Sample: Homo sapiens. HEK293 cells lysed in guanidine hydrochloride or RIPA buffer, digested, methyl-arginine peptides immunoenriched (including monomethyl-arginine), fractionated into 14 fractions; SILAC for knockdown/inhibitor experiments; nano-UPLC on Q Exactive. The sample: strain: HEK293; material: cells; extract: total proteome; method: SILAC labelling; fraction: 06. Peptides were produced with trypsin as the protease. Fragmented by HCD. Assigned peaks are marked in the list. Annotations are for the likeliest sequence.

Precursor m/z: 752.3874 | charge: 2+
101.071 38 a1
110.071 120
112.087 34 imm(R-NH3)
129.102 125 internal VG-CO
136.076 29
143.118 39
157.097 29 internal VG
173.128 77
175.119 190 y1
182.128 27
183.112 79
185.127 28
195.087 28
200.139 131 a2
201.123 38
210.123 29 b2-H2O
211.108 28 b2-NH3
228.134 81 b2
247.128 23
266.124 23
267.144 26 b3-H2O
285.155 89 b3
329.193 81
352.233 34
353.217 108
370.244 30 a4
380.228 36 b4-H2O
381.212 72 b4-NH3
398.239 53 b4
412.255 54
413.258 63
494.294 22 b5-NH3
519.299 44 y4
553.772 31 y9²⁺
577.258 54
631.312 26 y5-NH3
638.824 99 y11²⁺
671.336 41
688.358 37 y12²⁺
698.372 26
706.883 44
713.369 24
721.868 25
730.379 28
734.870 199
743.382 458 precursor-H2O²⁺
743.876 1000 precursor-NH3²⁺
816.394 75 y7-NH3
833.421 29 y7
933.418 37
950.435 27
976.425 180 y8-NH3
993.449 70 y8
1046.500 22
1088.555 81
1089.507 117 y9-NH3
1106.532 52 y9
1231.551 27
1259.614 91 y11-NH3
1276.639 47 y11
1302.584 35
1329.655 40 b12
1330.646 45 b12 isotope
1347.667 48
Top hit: QVGIIC(cam)GQESTRR 99%
Mods: carbamidomethylation on C6; Chemical formula: C60H106N22O21S; Bond coverage: 8 of 12; Source protein: TGF-beta-activated kinase 1 and MAP3K7-binding protein 1 (TAB1, Q15750); Protein's organism: Homo sapiens; Order not shown by the fragments: G7-E9, S10-R12